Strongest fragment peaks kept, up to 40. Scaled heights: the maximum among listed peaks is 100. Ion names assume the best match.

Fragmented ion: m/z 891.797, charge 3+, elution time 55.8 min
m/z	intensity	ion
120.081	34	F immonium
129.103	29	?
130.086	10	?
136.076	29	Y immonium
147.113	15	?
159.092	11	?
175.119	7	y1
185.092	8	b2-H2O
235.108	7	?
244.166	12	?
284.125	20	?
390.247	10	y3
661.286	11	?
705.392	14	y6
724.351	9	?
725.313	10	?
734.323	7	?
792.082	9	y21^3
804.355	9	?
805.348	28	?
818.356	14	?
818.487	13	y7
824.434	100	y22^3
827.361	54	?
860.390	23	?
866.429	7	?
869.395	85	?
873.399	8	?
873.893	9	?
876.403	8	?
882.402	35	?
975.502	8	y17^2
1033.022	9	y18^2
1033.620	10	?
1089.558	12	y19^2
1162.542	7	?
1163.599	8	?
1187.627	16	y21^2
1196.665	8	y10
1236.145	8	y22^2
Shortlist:
1) TTPPVLDSDGSFFLYSKLTVDKSR (90%)
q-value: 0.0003
Precursor neutral mass: 2672.369 Da
Order not fixed by the main ion series: P4-V5, S8-L14, Y15-K17, T19-D21, K22-S23

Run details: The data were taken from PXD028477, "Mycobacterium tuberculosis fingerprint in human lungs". The study covers Homo sapiens and Mycobacterium tuberculosis H37Rv. The sample: material: exhaled breath condensate; extract: total protein, trypsin digest. Proteolytic enzyme: trypsin. Instrument: Q Exactive HF-X.